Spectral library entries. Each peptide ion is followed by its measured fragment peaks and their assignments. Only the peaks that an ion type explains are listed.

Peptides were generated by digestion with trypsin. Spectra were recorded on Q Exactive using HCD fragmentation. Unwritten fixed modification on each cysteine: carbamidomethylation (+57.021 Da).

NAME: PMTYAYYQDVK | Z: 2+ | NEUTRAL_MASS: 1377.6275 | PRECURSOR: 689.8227
129.103/100 <y1-H2O>
130.087/49 <y1-NH3>
136.076/43 <Y immonium>
147.113/65 <y1>
201.106/93 <a2>
229.101/51 <b2>
246.182/38 <y2>
312.136/20 <b3-H2O>
330.149/32 <b3>
336.155/17 <internal-TYA>
361.206/9 <y3>
398.171/9 <internal-YAY>
407.156/23 <internal-YQD>
472.238/11 <y4-NH3>
489.267/11 <y4>
652.331/20 <y5>
815.393/18 <y6>
886.425/26 <y7>
1049.496/14 <y8>
1132.534/8 <y9-H2O>
1150.555/82 <y9>
1281.591/8 <y10>
Match confidence: 0.99

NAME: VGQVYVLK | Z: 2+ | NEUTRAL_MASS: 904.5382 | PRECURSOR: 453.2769
129.103/100 <a2>
130.087/31 <y1-NH3>
136.076/99 <Y immonium>
147.113/44 <y1>
157.097/14 <b2>
242.186/6 <y2-H2O>
257.162/11 <a3>
260.197/33 <y2>
285.156/31 <b3>
359.265/12 <y3>
362.206/10 <internal-VYV>
391.200/7 <internal-QVY>
519.295/6 <a5>
522.330/25 <y4>
547.292/9 <b5>
621.395/12 <y5>
732.428/6 <y6-NH3>
806.479/30 <y7>
Match confidence: 0.99

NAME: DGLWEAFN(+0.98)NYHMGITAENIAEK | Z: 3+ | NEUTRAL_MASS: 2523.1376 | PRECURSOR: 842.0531
120.081/13 <F immonium>
129.102/12 <y1-H2O>
130.086/9 <y1-NH3>
136.076/6 <Y immonium>
145.061/3 <a2>
147.113/14 <y1>
159.092/100 <W immonium>
173.056/7 <b2>
173.092/5 <internal-TA>
200.140/3 <internal-NI-CO>
201.087/6 <internal-EA>
228.134/3 <internal-NI>
230.077/4 <internal-N(+0.98)N>
244.093/3 <internal-EN>
258.145/23 <a3>
269.107/3 <internal-HM>
272.177/3 <internal-LW-CO>
273.135/2 <internal-YH-CO>
276.156/10 <y2>
286.140/21 <b3>
288.134/6 <internal-WE-CO>
300.172/5 <internal-LW>
301.131/4 <internal-YH>
315.130/3 <internal-AEN>
316.129/16 <internal-WE>
329.182/2 <y3-H2O>
347.193/22 <y3>
377.145/3 <internal-FN(+0.98)N>
387.164/8 <internal-WEA>
415.175/4 <internal-NYH>
428.215/2 <internal-AENI>
444.223/2 <a4>
454.208/2 <b4-H2O>
460.277/6 <y4>
472.219/11 <b4>
530.198/4 <internal-N(+0.98)NYH>
573.265/2 <a5>
574.323/8 <y5>
583.253/3 <b5-H2O>
601.262/6 <b5>
657.329/4 <y12++>
672.298/3 <b6>
703.369/4 <y6>
774.401/5 <y7>
795.884/4 <y14++>
853.396/6 <y15++>
875.447/12 <y8>
926.931/6 <y16++>
962.449/7 <y17++>
988.529/3 <y9>
1017.967/3 <y18-H2O++>
1018.461/4 <y18-NH3++>
1026.971/4 <y18++>
1045.553/21 <y10>
1120.010/2 <y19++>
1176.593/15 <y11>
1313.653/7 <y12>
1476.714/2 <y13>
1705.783/2 <y15>
Match confidence: 0.90
Also possible: DGLWEAFNN(+0.98)YHMGITAENIAEK (prob. 0.10)

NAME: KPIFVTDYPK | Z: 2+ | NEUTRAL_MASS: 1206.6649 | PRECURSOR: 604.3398
120.081/48 <F immonium>
129.103/100 <y1-H2O>
130.087/34 <y1-NH3>
136.076/57 <Y immonium>
147.113/58 <y1>
209.128/8 <b2-NH3>
226.155/30 <b2>
244.166/68 <y2>
321.229/18 <b3-H2O>
339.239/11 <b3>
358.213/13 <internal-PIF>
407.229/19 <y3>
463.218/7 <internal-FVTD>
486.309/5 <b4>
623.305/18 <y5>
673.359/9 <internal-PIFVTD>
722.373/16 <y6>
869.444/31 <y7>
964.514/15 <b8>
982.524/22 <y8>
1079.580/27 <y9>
Match confidence: 0.99